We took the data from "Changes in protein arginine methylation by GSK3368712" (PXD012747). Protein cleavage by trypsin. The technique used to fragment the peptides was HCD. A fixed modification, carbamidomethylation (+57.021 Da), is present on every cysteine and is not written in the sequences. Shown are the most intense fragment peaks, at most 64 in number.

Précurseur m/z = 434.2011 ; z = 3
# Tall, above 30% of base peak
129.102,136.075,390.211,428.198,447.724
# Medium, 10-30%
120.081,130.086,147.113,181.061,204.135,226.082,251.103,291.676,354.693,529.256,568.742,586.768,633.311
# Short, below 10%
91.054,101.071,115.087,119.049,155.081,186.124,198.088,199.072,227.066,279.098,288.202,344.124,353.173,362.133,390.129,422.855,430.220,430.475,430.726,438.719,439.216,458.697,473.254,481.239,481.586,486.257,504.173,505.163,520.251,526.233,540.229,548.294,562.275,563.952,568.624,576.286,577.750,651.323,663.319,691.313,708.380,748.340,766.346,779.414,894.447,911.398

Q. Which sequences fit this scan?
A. QDYDAGR[Methyl]GGYGK (prob. 99%)

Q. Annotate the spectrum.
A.
a1	101.071
y1-H2O	129.102
y1-NH3	130.086
Imm-Y	136.075
y1	147.113
y2-H2O	186.124
y2	204.135
b2-H2O	226.082
b2-NH3	227.066
DY-CO internal	251.103
DY internal	279.098
y10+++	353.173
y7++	354.693
b3-NH3	390.129
y8++	390.211
precursor-H2O+++	428.198
y9-H2O++	438.719
y9-NH3++	439.216
y9++	447.724
b9-H2O++	458.697
y5	481.239
b4-H2O	504.173
b4-NH3	505.163
y10-H2O++	520.251
y10++	529.256
b10-H2O++	540.229
b11-H2O++	568.742
b11++	577.750
y11++	586.768
y7	708.380
y8	779.414
y9	894.447